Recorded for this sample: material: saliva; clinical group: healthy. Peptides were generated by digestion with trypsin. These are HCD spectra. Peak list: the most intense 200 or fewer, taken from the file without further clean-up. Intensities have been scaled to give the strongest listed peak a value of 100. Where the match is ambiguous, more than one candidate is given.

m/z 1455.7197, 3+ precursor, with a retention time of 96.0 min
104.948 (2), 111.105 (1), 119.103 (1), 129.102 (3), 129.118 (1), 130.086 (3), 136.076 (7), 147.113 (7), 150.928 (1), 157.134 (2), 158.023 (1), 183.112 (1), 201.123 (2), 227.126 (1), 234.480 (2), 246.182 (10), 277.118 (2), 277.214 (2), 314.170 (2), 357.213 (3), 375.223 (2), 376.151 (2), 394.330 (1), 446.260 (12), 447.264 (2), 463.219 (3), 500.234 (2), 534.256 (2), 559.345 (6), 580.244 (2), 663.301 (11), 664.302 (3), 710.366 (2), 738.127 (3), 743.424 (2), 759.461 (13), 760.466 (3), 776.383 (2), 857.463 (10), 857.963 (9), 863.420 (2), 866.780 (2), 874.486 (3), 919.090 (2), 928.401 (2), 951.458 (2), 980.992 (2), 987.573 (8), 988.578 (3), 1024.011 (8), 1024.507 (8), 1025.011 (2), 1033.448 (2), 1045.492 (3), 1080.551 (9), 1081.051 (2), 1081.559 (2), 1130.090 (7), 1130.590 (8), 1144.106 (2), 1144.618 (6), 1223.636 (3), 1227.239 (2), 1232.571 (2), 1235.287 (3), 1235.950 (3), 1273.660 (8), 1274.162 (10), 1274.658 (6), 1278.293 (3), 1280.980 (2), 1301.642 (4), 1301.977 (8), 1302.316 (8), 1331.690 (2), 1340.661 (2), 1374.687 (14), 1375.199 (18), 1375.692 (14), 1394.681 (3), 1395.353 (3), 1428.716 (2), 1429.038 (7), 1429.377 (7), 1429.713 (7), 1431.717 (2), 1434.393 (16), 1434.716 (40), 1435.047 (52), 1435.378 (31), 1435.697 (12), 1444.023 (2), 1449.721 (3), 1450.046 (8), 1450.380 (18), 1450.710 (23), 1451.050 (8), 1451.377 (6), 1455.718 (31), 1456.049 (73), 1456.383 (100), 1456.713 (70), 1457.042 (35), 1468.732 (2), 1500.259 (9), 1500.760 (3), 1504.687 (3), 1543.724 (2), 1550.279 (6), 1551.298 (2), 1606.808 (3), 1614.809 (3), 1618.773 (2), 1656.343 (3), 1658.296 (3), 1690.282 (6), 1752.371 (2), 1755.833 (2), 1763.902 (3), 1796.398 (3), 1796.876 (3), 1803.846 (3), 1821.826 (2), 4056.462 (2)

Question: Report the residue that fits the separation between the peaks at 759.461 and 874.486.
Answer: The spacing of 115.025 matches aspartate (D), whose residue mass is 115.027.

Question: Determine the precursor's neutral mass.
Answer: The value is 4364.137 Da, the product of (m/z − 1.00728) and 3.

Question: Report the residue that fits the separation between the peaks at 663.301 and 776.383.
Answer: Observed difference: 113.082. Matching residue: leucine or isoleucine (L/I). Residue mass: 113.084.

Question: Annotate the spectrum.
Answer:
* 129.10 = y1-H2O
* 130.09 = y1-NH3
* 136.08 = imm(Y)
* 147.11 = y1
* 157.13 = a2
* 183.11 = LS-H2O internal
* 201.12 = LS internal
* 246.18 = y2
* 314.17 = AEL internal
* 357.21 = y3-H2O
* 375.22 = y3
* 446.26 = y4
* 447.26 = y4+i
* 463.22 = b4
* 534.26 = b5
* 559.35 = y5
* 663.30 = b6
* 664.30 = b6+i
* 743.42 = y13^2
* 759.46 = y7
* 760.47 = y7+i
* 776.38 = b7
* 857.46 = y15^2
* 857.96 = y15^2+i
* 863.42 = b8
* 874.49 = y8
* 987.57 = y9
* 988.58 = y9+i
* 1024.01 = y18^2
* 1024.51 = y18^2+i
* 1025.01 = y18^2+2i
* 1080.55 = y19^2
* 1081.05 = y19^2+i
* 1081.56 = y19^2+2i
* 1130.09 = y20^2
* 1130.59 = y20^2+i
* 1273.66 = y23^2
* 1274.16 = y23^2+i
* 1274.66 = y23^2+2i
* 1374.69 = y25^2
* 1375.20 = y25^2+i
* 1375.69 = y25^2+2i
* 1449.72 = parent-H2O^3
* 1450.05 = parent-NH3^3
* 1450.38 = parent-NH3^3+i
* 1450.71 = parent-NH3^3+2i
* 1451.05 = parent-NH3^3+3i
* 1455.72 = parent^3
* 1456.05 = parent^3+i
* 1456.38 = parent^3+2i
* 1456.71 = parent^3+3i
* 1504.69 = b13
* 1550.28 = y28^2
* 1803.85 = b32^2

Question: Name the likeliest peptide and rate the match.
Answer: ALYDAELSQM[+15.9949]QTHISDTSVVLSMDNNRNLDLDSIIAEVK (99%)

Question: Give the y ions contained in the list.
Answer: y1, y2, y3, y4, y5, y7, y8, y9, y13, y15, y18, y19, y20, y23, y25 and y28.

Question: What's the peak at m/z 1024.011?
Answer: The peak at m/z 1024.011 is y18^2: the last 18 residues (SMDNNRNLDLDSIIAEVK), charge 2+.